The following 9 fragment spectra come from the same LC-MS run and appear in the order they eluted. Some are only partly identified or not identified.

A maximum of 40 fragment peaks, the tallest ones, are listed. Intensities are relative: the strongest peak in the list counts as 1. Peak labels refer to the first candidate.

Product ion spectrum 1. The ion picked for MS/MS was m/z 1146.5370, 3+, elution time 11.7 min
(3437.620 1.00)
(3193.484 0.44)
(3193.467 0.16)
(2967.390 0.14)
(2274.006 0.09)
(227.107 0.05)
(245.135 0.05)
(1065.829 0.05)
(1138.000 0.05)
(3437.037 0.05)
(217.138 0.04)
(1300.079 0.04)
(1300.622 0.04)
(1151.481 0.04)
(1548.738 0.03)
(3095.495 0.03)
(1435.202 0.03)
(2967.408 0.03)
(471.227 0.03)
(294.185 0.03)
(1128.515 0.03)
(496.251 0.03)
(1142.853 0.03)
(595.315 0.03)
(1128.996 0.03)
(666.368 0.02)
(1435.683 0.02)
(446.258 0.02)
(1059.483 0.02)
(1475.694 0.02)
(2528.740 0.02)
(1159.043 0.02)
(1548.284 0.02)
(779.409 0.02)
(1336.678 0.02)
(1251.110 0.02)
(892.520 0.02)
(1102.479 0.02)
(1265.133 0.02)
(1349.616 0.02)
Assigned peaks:
446.26 y4
1151.48 y19 2+
1300.08 y22 2+
1349.62 y23 2+
1435.68 y25 2+
2967.39 y26
1548.74 y27 2+
3193.47 y28
245.14 b2
471.23 b4
1102.48 y19-H3PO4 2+
1159.04 y20-H3PO4 2+
1251.11 y22-H3PO4 2+
1300.62 y23-H3PO4 2+
1435.20 y26-H3PO4 2+
1475.69 y26-NH3 2+
3095.50 y28-H3PO4
3193.48 b29-H3PO4
217.14 a2
Match: LMPEPTAVALLYAQQQQQLM(ox)HDNMGS(ph)GIEK
Match probability: 90%
Alternative assignments: -
Mods: oxidation on M20 and phosphorylation on S26 | Intensity explained: 43% | Order not fixed by the main ion series: L1-M2, T6-A7, A9-L11, Y12-S26, G27-K30

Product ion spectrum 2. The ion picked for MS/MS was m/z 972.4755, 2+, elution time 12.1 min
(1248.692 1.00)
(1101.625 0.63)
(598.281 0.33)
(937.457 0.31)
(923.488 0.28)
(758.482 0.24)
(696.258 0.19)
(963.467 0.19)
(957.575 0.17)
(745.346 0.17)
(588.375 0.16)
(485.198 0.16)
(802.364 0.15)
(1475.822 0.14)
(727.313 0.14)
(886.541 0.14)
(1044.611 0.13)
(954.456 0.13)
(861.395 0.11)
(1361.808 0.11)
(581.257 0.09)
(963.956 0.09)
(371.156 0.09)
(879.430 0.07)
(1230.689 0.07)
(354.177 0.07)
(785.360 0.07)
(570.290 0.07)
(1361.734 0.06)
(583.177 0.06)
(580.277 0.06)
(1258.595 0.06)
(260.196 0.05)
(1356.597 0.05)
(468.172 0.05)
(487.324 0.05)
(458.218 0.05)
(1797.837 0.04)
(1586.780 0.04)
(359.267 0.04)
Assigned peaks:
260.20 y2
359.27 y3
487.32 y4
588.38 y5
758.48 y7
886.54 y8
957.58 y9
1044.61 y10
1101.63 y11
1248.69 y12
1475.82 y14
583.18 b5
696.26 b6
1356.60 b13
1797.84 b17
1230.69 y12-H2O
371.16 b4-H3PO4
485.20 b5-H3PO4
598.28 b6-H3PO4
745.35 b7-H3PO4
802.36 b8-H3PO4
1258.60 b13-H3PO4
1586.78 b16-H3PO4
923.49 precursor-H3PO4 2+
963.47 precursor-H2O 2+
963.96 precursor-NH3 2+
Match: S(ph)ATENIFGSAQGLTQVLK
Match probability: 75%
Alternative assignments: SAT(ph)ENIFGSAQGLTQVLK, probability 20%
Too few site-determining ions to place the modification firmly.

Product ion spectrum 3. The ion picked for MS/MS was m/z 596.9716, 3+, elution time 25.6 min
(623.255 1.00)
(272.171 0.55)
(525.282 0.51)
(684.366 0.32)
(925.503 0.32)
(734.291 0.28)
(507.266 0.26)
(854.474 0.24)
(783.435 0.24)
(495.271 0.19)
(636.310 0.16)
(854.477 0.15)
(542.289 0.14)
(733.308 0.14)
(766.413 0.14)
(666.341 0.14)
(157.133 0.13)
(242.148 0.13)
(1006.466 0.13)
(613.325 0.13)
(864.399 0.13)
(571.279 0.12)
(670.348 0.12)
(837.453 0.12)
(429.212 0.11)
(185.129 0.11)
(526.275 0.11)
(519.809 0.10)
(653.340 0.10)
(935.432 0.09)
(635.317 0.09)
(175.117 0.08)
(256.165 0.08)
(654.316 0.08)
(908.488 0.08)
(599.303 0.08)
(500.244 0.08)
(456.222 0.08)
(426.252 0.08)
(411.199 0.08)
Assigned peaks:
175.12 y1
272.17 y2
623.26 y5
864.40 y7
935.43 y8
1006.47 y9
185.13 b2
256.17 b3
542.29 b6
613.33 b7
684.37 b8
783.44 b9
854.47 b10
925.50 b11
525.28 y5-H3PO4
653.34 y6-H3PO4
733.31 y6-H2O
734.29 y6-NH3
766.41 b9-NH3
837.45 b10-NH3
908.49 b11-NH3
157.13 a2
242.15 int. IQ
Match: LAASQAAAVAAIQPSS(ph)PR
Match probability: 90%
Alternative assignments: LAASQAAAVAAIQPS(ph)SPR, probability 5%
Too few site-determining ions to place the modification firmly.
Mods: phosphorylation on S16 | Intensity explained: 72% | Order not fixed by the main ion series: L1-A2, S4-A6, I12-Q13, P14-S16

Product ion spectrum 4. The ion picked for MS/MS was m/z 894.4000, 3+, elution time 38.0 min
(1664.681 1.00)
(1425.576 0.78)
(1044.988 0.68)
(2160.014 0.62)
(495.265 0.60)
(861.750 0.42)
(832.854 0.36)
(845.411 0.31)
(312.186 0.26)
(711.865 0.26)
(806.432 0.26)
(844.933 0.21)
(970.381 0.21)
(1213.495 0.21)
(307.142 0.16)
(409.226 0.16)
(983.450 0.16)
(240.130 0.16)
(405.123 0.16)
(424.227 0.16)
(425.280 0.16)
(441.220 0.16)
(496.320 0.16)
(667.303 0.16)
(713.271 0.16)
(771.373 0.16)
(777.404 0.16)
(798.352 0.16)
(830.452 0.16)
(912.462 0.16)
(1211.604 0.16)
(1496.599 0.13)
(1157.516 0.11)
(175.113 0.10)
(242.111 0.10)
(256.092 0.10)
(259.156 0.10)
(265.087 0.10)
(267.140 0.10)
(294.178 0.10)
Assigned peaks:
441.22 y3
307.14 y5 2+
798.35 y7
970.38 y9
1213.50 y12
1425.58 y14
713.27 y14 2+
1496.60 y15
1664.68 y17
832.85 y17 2+
1044.99 y21 2+
2160.01 y22
405.12 b4-H2O
424.23 b5-H3PO4
495.27 b6-H3PO4
806.43 b9-H3PO4
861.75 precursor-H3PO4 3+
425.28 int. PTLL
Match: GS(ph)PTVAPTLLPAAPDGGEGDANGDHER
Match probability: 65%
Alternative assignments: GSPT(ph)VAPTLLPAAPDGGEGDANGDHER, probability 20%
Too few site-determining ions to place the modification firmly.

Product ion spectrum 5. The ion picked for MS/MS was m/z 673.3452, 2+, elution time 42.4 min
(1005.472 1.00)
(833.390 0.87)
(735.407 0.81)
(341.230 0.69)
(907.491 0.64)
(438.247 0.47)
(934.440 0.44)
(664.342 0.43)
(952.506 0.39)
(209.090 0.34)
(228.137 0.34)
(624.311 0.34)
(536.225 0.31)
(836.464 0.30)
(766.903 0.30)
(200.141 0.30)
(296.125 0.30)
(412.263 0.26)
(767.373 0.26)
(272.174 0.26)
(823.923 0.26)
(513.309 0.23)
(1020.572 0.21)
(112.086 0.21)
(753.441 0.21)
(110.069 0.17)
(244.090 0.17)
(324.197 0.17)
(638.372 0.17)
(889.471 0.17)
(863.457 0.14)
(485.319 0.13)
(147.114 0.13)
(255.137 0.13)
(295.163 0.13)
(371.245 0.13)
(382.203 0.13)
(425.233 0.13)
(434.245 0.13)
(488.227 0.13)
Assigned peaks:
272.17 y2
536.23 y4
833.39 y7
934.44 y8
1005.47 y9
228.14 b2
412.26 b4
513.31 b5
438.25 y4-H3PO4
638.37 y6-H3PO4
735.41 y7-H3PO4
836.46 y8-H3PO4
907.49 y9-H3PO4
1020.57 y10-H3PO4
324.20 b3-NH3
200.14 a2
664.34 precursor-H2O 2+
Match: NLLATPTVPS(ph)PR
Match probability: 99%
Alternative assignments: -
Mods: phosphorylation on S10 | Intensity explained: 59% | Order not fixed by the main ion series: N1-L2, P6-V8, P9-S10, P11-R12

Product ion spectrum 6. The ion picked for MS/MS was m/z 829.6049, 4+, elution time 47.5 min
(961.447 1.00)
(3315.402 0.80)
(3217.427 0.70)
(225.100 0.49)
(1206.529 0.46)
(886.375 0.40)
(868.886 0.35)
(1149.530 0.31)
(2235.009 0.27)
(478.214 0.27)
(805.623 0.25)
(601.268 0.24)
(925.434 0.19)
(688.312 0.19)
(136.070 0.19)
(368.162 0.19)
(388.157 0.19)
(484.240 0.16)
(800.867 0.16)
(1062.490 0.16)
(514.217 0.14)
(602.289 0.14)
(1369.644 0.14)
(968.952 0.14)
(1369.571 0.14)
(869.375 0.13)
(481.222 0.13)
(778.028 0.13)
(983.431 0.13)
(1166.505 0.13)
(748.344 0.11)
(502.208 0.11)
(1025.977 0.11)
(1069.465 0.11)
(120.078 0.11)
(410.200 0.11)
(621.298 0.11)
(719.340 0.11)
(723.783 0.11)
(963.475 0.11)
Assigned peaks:
484.24 y4
621.30 y5
961.45 y8
481.22 y8 2+
1062.49 y9
1149.53 y10
1206.53 y11
868.89 y15 2+
925.43 y16 2+
968.95 y17 2+
1025.98 y18 2+
1069.47 y19 2+
2235.01 y20
778.03 y21 3+
225.10 b2
388.16 b3
502.21 b5
601.27 b6
688.31 b7
886.38 b9-H3PO4
983.43 b10-H3PO4
3315.40 precursor
368.16 int. GYF
120.08 F immonium
Match: SHYGGVSES(ph)PPSNSIGYFYGSTPENHSSYK
Match probability: 98%
Alternative assignments: -
Mods: phosphorylation on S9 | Intensity explained: 69% | Order not fixed by the main ion series: S1-H2, E8-S9, G16-Y19, P23-N25, S27-K30

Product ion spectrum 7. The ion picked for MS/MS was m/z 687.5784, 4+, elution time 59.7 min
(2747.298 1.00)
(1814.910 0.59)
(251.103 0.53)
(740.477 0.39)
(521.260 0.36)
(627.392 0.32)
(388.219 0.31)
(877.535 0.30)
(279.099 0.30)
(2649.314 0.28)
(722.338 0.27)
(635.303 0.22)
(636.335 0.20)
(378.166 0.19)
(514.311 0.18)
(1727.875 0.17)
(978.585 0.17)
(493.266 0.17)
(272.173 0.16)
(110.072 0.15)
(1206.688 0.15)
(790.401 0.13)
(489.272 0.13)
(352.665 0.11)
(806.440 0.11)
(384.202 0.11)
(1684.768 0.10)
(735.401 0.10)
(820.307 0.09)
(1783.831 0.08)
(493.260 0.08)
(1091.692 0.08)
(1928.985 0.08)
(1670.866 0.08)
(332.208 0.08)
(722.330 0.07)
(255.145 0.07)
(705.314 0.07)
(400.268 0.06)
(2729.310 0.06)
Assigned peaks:
272.17 y2
400.27 y3
514.31 y4
627.39 y5
740.48 y6
877.54 y7
978.59 y8
1206.69 y10
1670.87 y14
1727.88 y15
1814.91 y16
820.31 b7
255.15 y2-NH3
384.20 b4-H3PO4
521.26 b5-H3PO4
635.30 b6-H3PO4
722.33 b7-H3PO4
2747.30 precursor
110.07 H immonium
Match: RSAS(ph)HNSLSGSDDFDLTHLLNKPR
Match probability: 55%
Alternative assignments: RS(ph)ASHNSLSGSDDFDLTHLLNKPR, probability 45%
Too few site-determining ions to place the modification firmly.

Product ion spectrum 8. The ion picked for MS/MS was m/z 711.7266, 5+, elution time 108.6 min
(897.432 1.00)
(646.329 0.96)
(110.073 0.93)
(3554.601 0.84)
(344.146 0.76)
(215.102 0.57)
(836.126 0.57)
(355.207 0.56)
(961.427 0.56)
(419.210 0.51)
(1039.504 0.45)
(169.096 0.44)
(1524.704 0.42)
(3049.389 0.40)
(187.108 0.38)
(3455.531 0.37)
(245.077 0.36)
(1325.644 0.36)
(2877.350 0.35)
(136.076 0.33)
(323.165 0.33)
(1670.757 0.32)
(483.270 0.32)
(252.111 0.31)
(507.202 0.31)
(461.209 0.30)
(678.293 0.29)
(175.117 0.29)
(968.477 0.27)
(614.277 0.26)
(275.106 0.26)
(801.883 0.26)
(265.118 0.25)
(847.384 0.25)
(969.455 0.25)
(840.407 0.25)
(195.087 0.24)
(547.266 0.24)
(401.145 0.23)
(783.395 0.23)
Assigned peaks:
175.12 y1
419.21 y3
547.27 y4
847.38 y6
961.43 y8
801.88 y17 2+
614.28 y19 3+
2877.35 y31
1524.70 y33 2+
1670.76 y35 2+
3455.53 y36
215.10 b2
344.15 b3
507.20 b4
355.21 y3-CH4SO
483.27 y4-CH4SO
646.33 y5-CH4SO
783.40 y6-CH4SO
840.41 y7-CH4SO
897.43 y8-CH4SO
968.48 y9-CH4SO
1039.50 y10-CH4SO
1325.64 y14-CH4SO
187.11 a2
3554.60 precursor
195.09 int. GH
245.08 int. DE
252.11 int. GHG
110.07 H immonium
136.08 Y immonium
Match: VDEYGNPVAGHGVGTGM(ox)GTHGGVGTGAAAGGHYQPM(ox)R
Match probability: 90%
Alternative assignments: -
Mods: oxidation on M17 and oxidation on M36 | Intensity explained: 80% | Order not fixed by the main ion series: G5-N6, P7-G18, T19-H20, G21-A29, H32-Y33, P35-M36

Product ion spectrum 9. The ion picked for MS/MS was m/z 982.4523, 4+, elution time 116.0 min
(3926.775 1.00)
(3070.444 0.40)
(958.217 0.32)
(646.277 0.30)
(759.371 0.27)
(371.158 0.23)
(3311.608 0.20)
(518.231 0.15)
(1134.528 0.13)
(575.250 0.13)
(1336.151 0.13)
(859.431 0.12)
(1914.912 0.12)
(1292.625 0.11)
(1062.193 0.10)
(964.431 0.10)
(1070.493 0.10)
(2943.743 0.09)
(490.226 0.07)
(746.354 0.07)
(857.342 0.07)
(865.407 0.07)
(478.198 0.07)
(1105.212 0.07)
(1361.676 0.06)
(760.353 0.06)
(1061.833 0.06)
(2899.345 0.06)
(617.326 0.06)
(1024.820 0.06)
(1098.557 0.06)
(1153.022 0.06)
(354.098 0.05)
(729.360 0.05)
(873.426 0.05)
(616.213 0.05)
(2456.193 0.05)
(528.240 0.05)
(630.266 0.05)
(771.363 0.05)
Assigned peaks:
617.33 y5
746.35 y6
859.43 y7
1134.53 y9
1361.68 y11
2456.19 y21
1292.63 y23 2+
1336.15 y24 2+
3070.44 y28
1061.83 y29 3+
3311.61 y31
616.21 b5
857.34 b8
371.16 b4-H3PO4
518.23 b5-H3PO4
575.25 b6-H3PO4
646.28 b7-H3PO4
759.37 b8-H3PO4
3926.78 precursor
Match: S(ph)VSDFGAIGDNLSGASVVSGHDHLYNLQM(ox)LEAAYHR
Match probability: 45%
Alternative assignments: SVS(ph)DFGAIGDNLSGASVVSGHDHLYNLQM(ox)LEAAYHR, probability 40%
Too few site-determining ions to place the modification firmly.

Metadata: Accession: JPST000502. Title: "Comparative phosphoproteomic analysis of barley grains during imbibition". Experimental condition: organism: Hordeum vulgare; strain: Golden Promise; material: embryo; extract: phosphopeptide enrichment (HAMMOC, titania). Protein digestion was performed with trypsin. The measurements were made on TripleTOF 5600.